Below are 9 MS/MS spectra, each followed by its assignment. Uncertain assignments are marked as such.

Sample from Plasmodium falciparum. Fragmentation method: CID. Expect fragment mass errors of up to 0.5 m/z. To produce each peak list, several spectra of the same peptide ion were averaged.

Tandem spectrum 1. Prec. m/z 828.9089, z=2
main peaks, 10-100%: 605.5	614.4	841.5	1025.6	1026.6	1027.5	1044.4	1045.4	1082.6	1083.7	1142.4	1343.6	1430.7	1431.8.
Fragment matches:
- y(6), 614.4
- y(8), 841.5
- b(10), 1142.4
- y(14)-H3PO4, 1430.7
- b(10)-H3PO4, 1044.4
- b(10)-H3PO4 iso1, 1045.4
- y(14)-H3PO4 iso1, 1431.8
Top hit: KDAYGS(ph)NNLVLGGLR
Confidence: fair, 80%
Other possibilities: KDAY(ph)GSNNLVLGGLR (speculative, 10%)

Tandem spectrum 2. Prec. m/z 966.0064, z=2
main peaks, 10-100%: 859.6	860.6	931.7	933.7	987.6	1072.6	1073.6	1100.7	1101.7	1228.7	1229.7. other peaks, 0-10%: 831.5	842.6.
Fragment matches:
- y(7), 859.6
- y(9), 987.6
- y(10), 1100.7
- y(11), 1228.7
- b(7), 831.5
- b(10), 1072.6
- y(7)-NH3, 842.6
- y(7) iso1, 860.6
- b(10) iso1, 1073.6
- y(10) iso1, 1101.7
- y(11) iso1, 1229.7
Top hit: LC(cam)ENADKLGAPFLQNLK
Confidence: good, 90%
PTMs: carbamidomethylation on C2
Backbone bonds with an ion: 4 of 16
Source protein: Ornithine aminotransferase (OAT, Q6LFH8)
Location: 315-331
Order not shown by the fragments: L1-D6, G9-A10, P11-K17

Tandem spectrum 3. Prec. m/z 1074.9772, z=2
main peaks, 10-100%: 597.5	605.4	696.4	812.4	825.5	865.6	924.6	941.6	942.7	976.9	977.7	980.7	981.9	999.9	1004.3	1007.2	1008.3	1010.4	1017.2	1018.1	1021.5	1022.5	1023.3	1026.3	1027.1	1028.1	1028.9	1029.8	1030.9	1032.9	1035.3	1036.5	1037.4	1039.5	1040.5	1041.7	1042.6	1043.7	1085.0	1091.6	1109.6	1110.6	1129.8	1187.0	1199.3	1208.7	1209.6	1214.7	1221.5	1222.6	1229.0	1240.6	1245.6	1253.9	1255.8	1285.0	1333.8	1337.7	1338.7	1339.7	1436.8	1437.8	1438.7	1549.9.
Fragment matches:
- y(5), 605.4
- y(7), 865.6
- y(8), 980.7
- y(9), 1109.6
- y(10), 1208.7
- y(11), 1337.7
- y(12), 1436.8
- y(13), 1549.9
- b(7), 812.4
- b(8), 941.6
- b(9), 1040.5
- y(9)-H2O, 1091.6
- b(9)-H2O, 1022.5
- precursor-H3PO4++, 1026.3
- y(8) iso1, 981.9
- y(9) iso1, 1110.6
- y(10) iso1, 1209.6
- y(11) iso1, 1338.7
- y(12) iso1, 1437.8
Top hit: S(ph)STDEIVEVEDLFTEEVK
Confidence: tentative, 45%
Other possibilities: SS(ph)TDEIVEVEDLFTEEVK (speculative, 30%); SST(ph)DEIVEVEDLFTEEVK (speculative, 15%)

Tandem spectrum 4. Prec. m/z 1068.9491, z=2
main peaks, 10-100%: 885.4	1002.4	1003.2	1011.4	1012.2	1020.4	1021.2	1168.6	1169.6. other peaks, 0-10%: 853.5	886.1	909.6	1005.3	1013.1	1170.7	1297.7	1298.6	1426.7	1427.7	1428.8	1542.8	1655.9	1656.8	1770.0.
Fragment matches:
- y(9), 1168.6
- y(10), 1297.7
- y(11), 1426.7
- y(13), 1655.9
- y(14)++, 885.4
- y(16)-H2O++, 1003.2
- precursor-H3PO4++, 1020.4
- y(11) iso1, 1427.7
Top hit: NSS(ph)INDEEPYHYTNFVK
Confidence: tentative, 50%
Other possibilities: NS(ph)SINDEEPYHYTNFVK (tentative, 40%)

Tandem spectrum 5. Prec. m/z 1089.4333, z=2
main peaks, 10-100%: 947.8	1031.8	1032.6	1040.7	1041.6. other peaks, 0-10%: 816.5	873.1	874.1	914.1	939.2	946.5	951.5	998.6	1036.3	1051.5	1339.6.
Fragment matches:
- y(7), 946.5
- y(13)++, 873.1
- b(8), 951.5
- y(15)-H3PO4++, 947.8
- precursor-H3PO4++, 1040.7
Top hit: VSSC(cam)PEYQNS(ph)NEQYHQK
Confidence: fair, 70%
Other possibilities: VSS(ph)C(cam)PEYQNSNEQYHQK (speculative, 10%)

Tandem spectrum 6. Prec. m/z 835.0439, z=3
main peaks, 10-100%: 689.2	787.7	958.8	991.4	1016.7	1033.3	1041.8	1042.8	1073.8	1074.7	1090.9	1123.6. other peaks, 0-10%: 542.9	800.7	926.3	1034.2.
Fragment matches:
- y(9)++, 542.9
- y(18)++, 1090.9
- b(16)++, 1016.7
- y(17)-H3PO4++, 991.4
- y(18)-H3PO4++, 1041.8
- b(18)-H3PO4++, 1073.8
Top hit: C(cam)YTNQQNLS(ph)DDEKKNIPDIK
Confidence: fair, 70%
Other possibilities: C(cam)YT(ph)NQQNLSDDEKKNIPDIK (speculative, 15%)

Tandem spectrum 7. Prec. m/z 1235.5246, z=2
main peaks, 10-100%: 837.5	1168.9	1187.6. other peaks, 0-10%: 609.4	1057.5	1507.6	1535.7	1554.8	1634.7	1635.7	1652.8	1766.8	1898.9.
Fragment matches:
- y(5), 609.4
- y(7), 837.5
- y(13), 1652.8
- y(14), 1766.8
- y(12)-NH3, 1507.6
- y(13)-H3PO4, 1554.8
- b(9)-NH3, 1057.5
- b(13)-H3PO4, 1535.7
Top hit: HSHINDNKQNS(ph)YDVEQGNYK
Confidence: good, 85%
PTMs: phosphorylation on S11
Backbone bonds with an ion: 4 of 19
Order not shown by the fragments: H1-D6, K8-D13, V14-E15, Q16-K20

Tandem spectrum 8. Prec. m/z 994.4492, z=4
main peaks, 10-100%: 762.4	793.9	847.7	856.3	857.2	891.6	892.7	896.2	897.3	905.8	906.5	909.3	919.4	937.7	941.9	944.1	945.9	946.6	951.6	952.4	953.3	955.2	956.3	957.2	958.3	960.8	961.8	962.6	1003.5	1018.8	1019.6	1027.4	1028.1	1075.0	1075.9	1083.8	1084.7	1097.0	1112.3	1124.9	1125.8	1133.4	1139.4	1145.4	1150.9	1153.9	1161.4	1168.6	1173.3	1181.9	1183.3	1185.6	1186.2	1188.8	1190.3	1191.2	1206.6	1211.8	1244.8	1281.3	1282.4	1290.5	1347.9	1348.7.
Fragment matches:
- y(8), 1003.5
- y(17)++, 1027.4
- y(19)++, 1133.4
- y(20)++, 1190.3
- b(16)++, 961.8
- b(17)++, 1019.6
- b(15)++ or y(15)++, 905.8
- y(18)++ or b(18)++, 1083.8
- b(19)++ or y(28)+++, 1112.3
- y(22)++ or b(22)++, 1290.5
- y(23)++ or b(23)++, 1347.9
Top hit: MNS(ph)IDHIYNIDSLNVIDQGNDKNYDNEEKEINK
Confidence: tentative, 60%
Other possibilities: MNSIDHIY(ph)NIDSLNVIDQGNDKNYDNEEKEINK (speculative, 30%); MNSIDHIYNIDS(ph)LNVIDQGNDKNYDNEEKEINK (speculative, 10%)

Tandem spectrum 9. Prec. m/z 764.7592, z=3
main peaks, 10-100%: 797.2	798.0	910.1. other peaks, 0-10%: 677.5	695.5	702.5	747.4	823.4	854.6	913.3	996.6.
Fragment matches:
- b(7), 823.4
- b(13)++, 747.4
- b(14)++, 797.2
- b(16)++, 910.1
Top hit: E(pyro)KDILLEVC(cam)PISNVLLNNVK
Confidence: good, 90%
PTMs: cyclisation to pyroglutamate on E1 and carbamidomethylation on C9
Backbone bonds with an ion: 4 of 19
Source protein: Adenosine deaminase (ADA, Q8IJA9)
Location: 273-292
Order not shown by the fragments: E1-E7, V8-N13, N17-K20